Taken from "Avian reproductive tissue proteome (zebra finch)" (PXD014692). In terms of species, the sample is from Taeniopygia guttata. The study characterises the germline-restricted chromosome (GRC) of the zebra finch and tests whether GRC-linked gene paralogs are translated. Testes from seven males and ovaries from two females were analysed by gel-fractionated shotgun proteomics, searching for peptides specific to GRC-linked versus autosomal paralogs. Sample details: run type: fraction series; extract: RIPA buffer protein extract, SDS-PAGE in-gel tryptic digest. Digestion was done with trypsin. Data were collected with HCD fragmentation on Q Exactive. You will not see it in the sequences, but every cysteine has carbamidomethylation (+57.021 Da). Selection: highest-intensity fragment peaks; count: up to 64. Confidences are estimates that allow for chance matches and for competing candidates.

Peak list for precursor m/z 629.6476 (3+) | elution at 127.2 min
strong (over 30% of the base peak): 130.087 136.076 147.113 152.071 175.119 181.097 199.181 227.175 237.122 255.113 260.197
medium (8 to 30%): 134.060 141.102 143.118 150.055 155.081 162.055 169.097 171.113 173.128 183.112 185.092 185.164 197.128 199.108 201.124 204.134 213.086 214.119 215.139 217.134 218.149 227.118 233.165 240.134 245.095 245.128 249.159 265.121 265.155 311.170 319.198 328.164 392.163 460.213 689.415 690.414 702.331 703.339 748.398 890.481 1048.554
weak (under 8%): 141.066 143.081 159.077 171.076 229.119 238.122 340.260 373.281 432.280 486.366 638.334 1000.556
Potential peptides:
- M(+15.99)PFPVNHGTSSDDLLLK (0.99)
Cleavages seen: 9 of 16 | Precursor neutral mass: 1885.921 Da
Identified fragments:
130.087,y1-NH3+
147.113,y1+
181.097,b2-CH4SO+
245.095,b2+
260.197,y2+
311.170,internal PVN
328.164,b3-CH4SO+
340.260,internal LLL
373.281,y3+
392.163,b3+
486.366,y4+
638.334,b6-CH4SO+
702.331,b6+
748.398,y14++
890.481,y8+
1048.554,y10+